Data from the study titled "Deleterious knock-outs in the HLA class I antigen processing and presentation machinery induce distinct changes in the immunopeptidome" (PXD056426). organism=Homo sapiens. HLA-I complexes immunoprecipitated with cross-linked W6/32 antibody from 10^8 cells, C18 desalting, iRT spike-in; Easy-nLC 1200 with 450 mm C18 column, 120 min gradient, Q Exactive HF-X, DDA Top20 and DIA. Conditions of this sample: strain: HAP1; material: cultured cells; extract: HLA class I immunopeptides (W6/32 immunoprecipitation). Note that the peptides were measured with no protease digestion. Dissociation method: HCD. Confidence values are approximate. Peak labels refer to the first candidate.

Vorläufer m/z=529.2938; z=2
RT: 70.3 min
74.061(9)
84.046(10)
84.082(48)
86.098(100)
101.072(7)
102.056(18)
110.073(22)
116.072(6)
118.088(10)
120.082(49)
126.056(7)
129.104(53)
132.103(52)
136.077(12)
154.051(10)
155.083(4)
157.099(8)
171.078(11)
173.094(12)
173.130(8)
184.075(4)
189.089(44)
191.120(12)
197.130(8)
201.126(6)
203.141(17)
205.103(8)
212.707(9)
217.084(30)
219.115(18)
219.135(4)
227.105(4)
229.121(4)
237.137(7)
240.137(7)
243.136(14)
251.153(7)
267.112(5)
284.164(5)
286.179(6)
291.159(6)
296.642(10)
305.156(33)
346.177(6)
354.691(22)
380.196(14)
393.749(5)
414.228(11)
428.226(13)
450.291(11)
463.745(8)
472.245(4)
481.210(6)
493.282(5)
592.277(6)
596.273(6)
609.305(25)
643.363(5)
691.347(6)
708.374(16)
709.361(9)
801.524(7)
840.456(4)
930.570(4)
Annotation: 132.103 -> y(1) | 203.141 -> y(2) | 472.245 -> b(4) | 609.305 -> b(5) | 305.156 -> b(5)²⁺ | 708.374 -> b(6) | 354.691 -> b(6)²⁺ | 428.226 -> b(7)²⁺ | 463.745 -> b(8)²⁺ | 240.137 -> b(2)-H2O | 592.277 -> b(5)-NH3 | 296.642 -> b(5)-NH3²⁺ | 691.347 -> b(6)-NH3 | 346.177 -> b(6)-NH3²⁺ | 191.120 -> FA-CO internal | 219.115 -> FA internal | 237.137 -> VH internal | 481.210 -> EDVH internal | 84.046 -> immonium E-H2O | 84.082 -> immonium K-NH3 | 86.098 -> immonium L/I | 102.056 -> immonium E | 110.073 -> immonium H | 120.082 -> immonium F
Candidate sequences:
#1 KEDVHVFAL, firm
Modified residues: none; Theoretical neutral mass: 1056.5604 Da; Intensity explained: 56%; Cleavages seen: 5 of 8; Protein match: DNA-directed primase/polymerase protein (PRIMPOL, Q96LW4); Protein positions: 59-67; Residues whose order the peaks leave open: K1-V4